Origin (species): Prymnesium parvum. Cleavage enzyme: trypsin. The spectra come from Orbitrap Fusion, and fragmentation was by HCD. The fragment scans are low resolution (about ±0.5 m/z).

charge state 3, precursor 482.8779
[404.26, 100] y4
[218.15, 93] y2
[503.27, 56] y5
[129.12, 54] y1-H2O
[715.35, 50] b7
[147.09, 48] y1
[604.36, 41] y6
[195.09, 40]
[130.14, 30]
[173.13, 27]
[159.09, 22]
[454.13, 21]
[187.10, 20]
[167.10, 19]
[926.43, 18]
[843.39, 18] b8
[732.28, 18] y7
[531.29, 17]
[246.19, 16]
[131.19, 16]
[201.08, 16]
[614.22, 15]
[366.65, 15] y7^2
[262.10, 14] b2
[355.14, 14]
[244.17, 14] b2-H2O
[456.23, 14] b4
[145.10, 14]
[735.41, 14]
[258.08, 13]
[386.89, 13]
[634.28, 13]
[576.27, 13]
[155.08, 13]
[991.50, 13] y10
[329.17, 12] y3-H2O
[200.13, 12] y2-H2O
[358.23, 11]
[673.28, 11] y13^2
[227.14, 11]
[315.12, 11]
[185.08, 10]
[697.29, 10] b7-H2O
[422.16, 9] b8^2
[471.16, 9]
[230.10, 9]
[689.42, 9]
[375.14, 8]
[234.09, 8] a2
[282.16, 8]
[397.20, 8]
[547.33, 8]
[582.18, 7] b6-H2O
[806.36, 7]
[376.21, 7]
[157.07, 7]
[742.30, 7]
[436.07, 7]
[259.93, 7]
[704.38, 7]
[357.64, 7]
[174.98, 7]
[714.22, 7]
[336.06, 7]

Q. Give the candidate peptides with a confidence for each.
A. TC(+57.02)GHSGDQTVGEAK
Match confidence: 99%

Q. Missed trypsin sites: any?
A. None.

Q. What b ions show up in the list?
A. b2, b4, b7 and b8.

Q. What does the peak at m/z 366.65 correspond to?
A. Identity of m/z 366.65: y7^2 - the last 7 residues (QTVGEAK), charge 2+.